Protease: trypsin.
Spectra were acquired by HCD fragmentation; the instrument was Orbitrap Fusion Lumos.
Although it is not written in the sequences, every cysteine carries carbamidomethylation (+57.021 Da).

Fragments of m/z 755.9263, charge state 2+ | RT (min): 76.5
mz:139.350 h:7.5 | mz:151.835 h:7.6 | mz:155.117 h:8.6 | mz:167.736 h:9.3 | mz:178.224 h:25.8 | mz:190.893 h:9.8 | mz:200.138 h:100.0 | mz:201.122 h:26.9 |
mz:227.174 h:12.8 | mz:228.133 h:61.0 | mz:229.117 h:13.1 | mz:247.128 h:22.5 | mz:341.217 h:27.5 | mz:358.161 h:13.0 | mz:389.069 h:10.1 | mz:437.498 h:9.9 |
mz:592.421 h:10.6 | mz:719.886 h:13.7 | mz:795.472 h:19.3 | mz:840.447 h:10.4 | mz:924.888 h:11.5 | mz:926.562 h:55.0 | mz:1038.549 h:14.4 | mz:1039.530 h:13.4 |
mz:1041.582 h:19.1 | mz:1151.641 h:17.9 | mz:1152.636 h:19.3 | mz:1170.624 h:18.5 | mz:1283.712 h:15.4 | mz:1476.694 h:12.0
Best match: NLLEDPSRLLLDI, probability 99%
PTMs: none | Calculated mass: 1509.8403 Da | Mass error: -1.5 ppm
Fragment annotation:
mz:139.350 h:7.5 ion:unassigned | mz:151.835 h:7.6 ion:unassigned | mz:155.117 h:8.6 ion:unassigned | mz:167.736 h:9.3 ion:unassigned | mz:178.224 h:25.8 ion:unassigned | mz:190.893 h:9.8 ion:unassigned | mz:200.138 h:100.0 ion:a2 | mz:201.122 h:26.9 ion:unassigned |
mz:227.174 h:12.8 ion:int. LL | mz:228.133 h:61.0 ion:b2 | mz:229.117 h:13.1 ion:y2-H2O | mz:247.128 h:22.5 ion:y2 | mz:341.217 h:27.5 ion:b3 | mz:358.161 h:13.0 ion:int. LED | mz:389.069 h:10.1 ion:unassigned | mz:437.498 h:9.9 ion:unassigned |
mz:592.421 h:10.6 ion:unassigned | mz:719.886 h:13.7 ion:unassigned | mz:795.472 h:19.3 ion:unassigned | mz:840.447 h:10.4 ion:unassigned | mz:924.888 h:11.5 ion:unassigned | mz:926.562 h:55.0 ion:y8 | mz:1038.549 h:14.4 ion:b9 | mz:1039.530 h:13.4 ion:unassigned |
mz:1041.582 h:19.1 ion:y9 | mz:1151.641 h:17.9 ion:b10 | mz:1152.636 h:19.3 ion:y10-H2O | mz:1170.624 h:18.5 ion:y10 | mz:1283.712 h:15.4 ion:y11 | mz:1476.694 h:12.0 ion:unassigned